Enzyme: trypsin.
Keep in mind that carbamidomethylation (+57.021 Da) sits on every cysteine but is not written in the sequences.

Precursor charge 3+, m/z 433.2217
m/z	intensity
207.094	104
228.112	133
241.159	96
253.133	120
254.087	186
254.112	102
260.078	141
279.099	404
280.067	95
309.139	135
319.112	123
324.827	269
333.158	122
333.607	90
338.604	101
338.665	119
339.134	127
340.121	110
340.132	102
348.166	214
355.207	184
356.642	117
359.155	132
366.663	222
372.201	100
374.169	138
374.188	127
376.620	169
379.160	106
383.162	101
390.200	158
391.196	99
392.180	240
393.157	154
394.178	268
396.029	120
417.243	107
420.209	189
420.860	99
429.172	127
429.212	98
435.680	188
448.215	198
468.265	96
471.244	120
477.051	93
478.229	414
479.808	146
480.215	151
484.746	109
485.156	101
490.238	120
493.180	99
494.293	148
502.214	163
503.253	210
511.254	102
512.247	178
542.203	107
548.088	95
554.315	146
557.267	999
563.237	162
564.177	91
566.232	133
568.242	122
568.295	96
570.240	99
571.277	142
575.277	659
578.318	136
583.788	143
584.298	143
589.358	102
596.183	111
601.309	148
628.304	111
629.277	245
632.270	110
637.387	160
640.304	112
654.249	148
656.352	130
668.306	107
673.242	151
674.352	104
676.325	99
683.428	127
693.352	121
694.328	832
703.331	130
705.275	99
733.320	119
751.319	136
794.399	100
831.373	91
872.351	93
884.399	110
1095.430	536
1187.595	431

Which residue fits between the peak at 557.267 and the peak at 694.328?
Gap 137.061: histidine (H), residue mass 137.059.

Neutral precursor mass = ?
1296.643 Da; that is (m/z − 1.00728) times 3.

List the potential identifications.
#1 LYDIVHSDAHK (98%)

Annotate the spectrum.
355.207 [y3+], 374.169 [b3-H2O+], 392.180 [b3+], 511.254 [y9++], 557.267 [y5+], 694.328 [y6+]

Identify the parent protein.
Cyclin-dependent kinase 1 (CDC28, P00546), residues 73 to 83.